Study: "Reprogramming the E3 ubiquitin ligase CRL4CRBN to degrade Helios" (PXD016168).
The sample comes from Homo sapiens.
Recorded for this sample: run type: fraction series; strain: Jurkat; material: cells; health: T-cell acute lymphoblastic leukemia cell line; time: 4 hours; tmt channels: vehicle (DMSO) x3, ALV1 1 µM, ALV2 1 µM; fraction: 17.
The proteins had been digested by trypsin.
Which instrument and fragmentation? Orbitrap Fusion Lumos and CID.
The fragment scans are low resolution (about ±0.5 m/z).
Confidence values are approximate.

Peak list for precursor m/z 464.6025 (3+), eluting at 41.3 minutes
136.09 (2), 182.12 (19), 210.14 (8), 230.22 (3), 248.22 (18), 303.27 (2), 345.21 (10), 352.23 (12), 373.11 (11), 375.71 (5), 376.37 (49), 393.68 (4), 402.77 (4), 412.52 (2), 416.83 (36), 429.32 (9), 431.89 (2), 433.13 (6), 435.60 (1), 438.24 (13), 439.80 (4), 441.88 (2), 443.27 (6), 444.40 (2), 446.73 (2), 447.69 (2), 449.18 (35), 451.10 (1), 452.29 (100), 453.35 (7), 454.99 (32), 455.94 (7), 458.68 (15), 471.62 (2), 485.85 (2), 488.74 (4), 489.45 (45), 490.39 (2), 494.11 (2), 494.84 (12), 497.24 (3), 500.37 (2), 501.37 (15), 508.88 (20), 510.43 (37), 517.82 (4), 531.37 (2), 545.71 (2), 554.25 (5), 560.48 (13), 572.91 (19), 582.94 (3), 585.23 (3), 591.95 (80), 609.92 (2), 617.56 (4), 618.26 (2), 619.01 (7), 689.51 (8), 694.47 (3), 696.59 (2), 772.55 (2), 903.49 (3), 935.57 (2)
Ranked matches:
1) RMSNAETLLK[TMT6plex] (40%)
2) [TMT6plex]-DLDRASEK[TMT6plex] (5%)
3) something else (55%)
Different peptides fit this precursor.
Peak assignments, taking the likeliest candidate:
136.09 2 unknown
182.12 19 unknown
210.14 8 unknown
230.22 3 unknown
248.22 18 unknown
303.27 2 unknown
345.21 10 b6(2+)
352.23 12 unknown
373.11 11 unknown
375.71 5 unknown
376.37 49 y1
393.68 4 unknown
402.77 4 unknown
412.52 2 unknown
416.83 36 y5(2+)
429.32 9 unknown
431.89 2 unknown
433.13 6 unknown
435.60 1 unknown
438.24 13 unknown
439.80 4 unknown
441.88 2 unknown
443.27 6 unknown
444.40 2 unknown
446.73 2 unknown
447.69 2 unknown
449.18 35 unknown
451.10 1 unknown
452.29 100 b8(2+) or y6(2+)
453.35 7 unknown
454.99 32 unknown
455.94 7 unknown
458.68 15 parent-18(3+)
471.62 2 unknown
485.85 2 unknown
488.74 4 unknown
489.45 45 y2 or b4
490.39 2 unknown
494.11 2 unknown
494.84 12 unknown
497.24 3 unknown
500.37 2 unknown
501.37 15 unknown
508.88 20 b9(2+)
510.43 37 unknown
517.82 4 unknown
531.37 2 unknown
545.71 2 unknown
554.25 5 unknown
560.48 13 b5
572.91 19 unknown
582.94 3 unknown
585.23 3 unknown
591.95 80 unknown
609.92 2 unknown
617.56 4 unknown
618.26 2 unknown
619.01 7 unknown
689.51 8 b6
694.47 3 unknown
696.59 2 unknown
772.55 2 b7-18
903.49 3 b8
935.57 2 unknown